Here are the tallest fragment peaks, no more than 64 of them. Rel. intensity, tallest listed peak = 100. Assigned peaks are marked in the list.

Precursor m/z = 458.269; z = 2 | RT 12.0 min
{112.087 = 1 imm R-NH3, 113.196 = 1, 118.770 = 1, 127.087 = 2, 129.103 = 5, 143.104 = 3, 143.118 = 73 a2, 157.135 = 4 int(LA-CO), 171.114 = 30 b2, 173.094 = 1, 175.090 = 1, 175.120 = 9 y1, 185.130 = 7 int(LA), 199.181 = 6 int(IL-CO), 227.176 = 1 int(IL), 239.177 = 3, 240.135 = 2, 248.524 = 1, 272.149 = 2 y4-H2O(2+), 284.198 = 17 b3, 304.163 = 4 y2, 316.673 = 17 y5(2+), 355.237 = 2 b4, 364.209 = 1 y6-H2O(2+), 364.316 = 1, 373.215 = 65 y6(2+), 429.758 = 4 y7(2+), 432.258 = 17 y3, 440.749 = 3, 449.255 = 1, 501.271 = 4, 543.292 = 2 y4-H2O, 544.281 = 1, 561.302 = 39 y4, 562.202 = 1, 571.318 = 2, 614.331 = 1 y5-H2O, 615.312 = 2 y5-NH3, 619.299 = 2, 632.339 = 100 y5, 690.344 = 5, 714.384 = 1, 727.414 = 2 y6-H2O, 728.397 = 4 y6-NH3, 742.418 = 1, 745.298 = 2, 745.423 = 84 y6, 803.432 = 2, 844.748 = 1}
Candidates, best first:
1. GILAEKER	firm
Explained intensity: 91%
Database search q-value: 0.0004
Source protein: Formiminotetrahydrofolate cyclodeaminase (SAMN02745219_02209, A0A1M6I5P9)
Location: 182-189
Observed mass: 914.523 Da
Stretches of unproven order: none

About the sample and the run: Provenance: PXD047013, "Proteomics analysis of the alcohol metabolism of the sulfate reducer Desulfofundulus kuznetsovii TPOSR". Sample species: Desulfofundulus sp. TPOSR. Sample conditions: strain: TPOSR (DSM 110707); genome: GCF_011393055.1; material: cells; treatment: lactate (20 mM) as electron donor; time: mid-exponential phase. Digestion protease: trypsin. Which instrument and fragmentation? Orbitrap Exploris 480 and HCD.